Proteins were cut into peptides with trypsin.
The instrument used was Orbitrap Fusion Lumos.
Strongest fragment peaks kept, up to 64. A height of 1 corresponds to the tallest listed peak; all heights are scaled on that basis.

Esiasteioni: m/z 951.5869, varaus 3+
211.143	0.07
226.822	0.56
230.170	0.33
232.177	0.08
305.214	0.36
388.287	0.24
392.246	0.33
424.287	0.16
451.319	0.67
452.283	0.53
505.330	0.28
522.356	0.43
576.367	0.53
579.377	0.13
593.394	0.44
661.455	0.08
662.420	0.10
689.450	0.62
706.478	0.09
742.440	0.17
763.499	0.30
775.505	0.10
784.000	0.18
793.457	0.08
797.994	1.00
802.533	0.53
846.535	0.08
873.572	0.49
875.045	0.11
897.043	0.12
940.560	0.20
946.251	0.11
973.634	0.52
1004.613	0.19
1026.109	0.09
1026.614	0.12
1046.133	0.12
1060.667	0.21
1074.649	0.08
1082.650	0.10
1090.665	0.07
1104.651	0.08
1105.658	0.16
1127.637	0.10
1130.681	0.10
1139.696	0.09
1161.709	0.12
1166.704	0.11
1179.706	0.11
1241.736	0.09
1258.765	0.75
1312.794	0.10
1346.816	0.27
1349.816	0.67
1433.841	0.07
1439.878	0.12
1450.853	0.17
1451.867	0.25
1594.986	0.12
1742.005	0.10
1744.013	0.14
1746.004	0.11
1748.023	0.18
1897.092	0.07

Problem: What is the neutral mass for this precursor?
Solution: 2851.739 Da, the result of (m/z minus 1.00728) times 3.

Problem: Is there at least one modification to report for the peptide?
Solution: Yes, list a TMTpro tag on the N-terminus, a TMTpro tag on K10 and a TMTpro tag on K20.

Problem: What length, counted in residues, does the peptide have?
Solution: Number of residues: 20.

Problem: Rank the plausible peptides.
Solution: (+304.21)-SIALLAMTGK(+304.21)PTSPLGLAAK(+304.21)
Confidence: secure, 99%
Next best: none close

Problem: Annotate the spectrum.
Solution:
m/z 451.319: y1+
m/z 522.356: y2+
m/z 593.394: y3+
m/z 706.478: y4+
m/z 763.499: y5+
m/z 973.634: y7+
m/z 1060.667: y8+
m/z 1161.709: y9+
m/z 1258.765: y10+
m/z 1026.109: y15++
m/z 1082.650: y16++
m/z 392.246: b1+
m/z 505.330: b2+
m/z 576.367: b3+
m/z 689.450: b4+
m/z 802.533: b5+
m/z 873.572: b6+
m/z 1004.613: b7+
m/z 1105.658: b8+
m/z 1594.986: b10+
m/z 797.994: b10++
m/z 897.043: b12++
m/z 940.560: b13++
m/z 1130.681: b17++
m/z 1241.736: y10-NH3+
m/z 661.455: a4+
m/z 211.143: int. PL
m/z 452.283: int. PLGLA
m/z 305.214: tag ion
m/z 1026.614: y15++ 13C
Probable co-eluting peptide: (+304.21)-FPLLSANIYQK(+304.21), 2+, precursor 951.57. Ions: y2+ 579.377, b3+ 662.420, y3+ 742.440, b4+ 775.505, y7+ 1127.637, y10+ 1450.853